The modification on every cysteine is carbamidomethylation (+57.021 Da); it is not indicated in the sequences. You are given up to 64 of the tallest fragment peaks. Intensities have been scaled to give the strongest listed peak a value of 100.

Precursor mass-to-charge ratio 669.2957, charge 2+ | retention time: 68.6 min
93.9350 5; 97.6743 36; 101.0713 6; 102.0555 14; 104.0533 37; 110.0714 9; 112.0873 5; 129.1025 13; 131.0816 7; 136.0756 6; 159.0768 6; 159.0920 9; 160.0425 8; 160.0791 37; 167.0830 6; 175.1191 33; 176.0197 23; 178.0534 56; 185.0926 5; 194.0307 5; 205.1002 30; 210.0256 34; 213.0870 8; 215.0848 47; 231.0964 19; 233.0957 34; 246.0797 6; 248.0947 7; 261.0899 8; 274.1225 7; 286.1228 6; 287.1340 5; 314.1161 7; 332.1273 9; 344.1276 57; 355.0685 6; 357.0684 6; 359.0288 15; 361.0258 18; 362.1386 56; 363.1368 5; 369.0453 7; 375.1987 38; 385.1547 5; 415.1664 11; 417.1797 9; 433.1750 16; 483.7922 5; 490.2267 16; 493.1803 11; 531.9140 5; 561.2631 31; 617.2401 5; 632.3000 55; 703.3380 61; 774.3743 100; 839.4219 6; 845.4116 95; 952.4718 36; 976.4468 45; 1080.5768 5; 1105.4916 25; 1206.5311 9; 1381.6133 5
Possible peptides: {"MTEMAAAAADAER": "99%"}
Chemical formula: C52H88N16O21S2 | Mass error: +1.3 ppm | Matched intensity: 66% | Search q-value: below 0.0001 | Protein match: Superoxide dismutase, putative (LtaPh_3027600, A0A640KMR3) | Protein positions: 37-49 | Taxon: Leishmania tarentolae | Observed mass: 1336.577 Da
Fragment annotation: 175.1191: y1, 375.1987: y3, 490.2267: y4, 561.2631: y5, 632.3000: y6, 703.3380: y7, 774.3743: y8, 845.4116: y9, 976.4468: y10, 1105.4916: y11, 233.0957: b2, 362.1386: b3, 493.1803: b4, 287.1340: y2-NH3, 215.0848: b2-H2O, 344.1276: b3-H2O, 617.2401: b6-H2O, 205.1002: a2, 213.0870: int(TE-H2O), 231.0964: int(TE), 261.0899: int(EM), 274.1225: int(MAA), 314.1161: int(EMA-H2O), 332.1273: int(EMA), 433.1750: int(TEMA), 102.0555: Imm-E, 104.0533: Imm-M, 112.0873: Imm-R-NH3

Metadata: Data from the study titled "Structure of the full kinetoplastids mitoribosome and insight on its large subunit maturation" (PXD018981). Species listed for the study: Leishmania tarentolae and Trypanosoma cruzi cruzi. Digestion protease: trypsin. Spectra were recorded on Q Exactive using HCD fragmentation.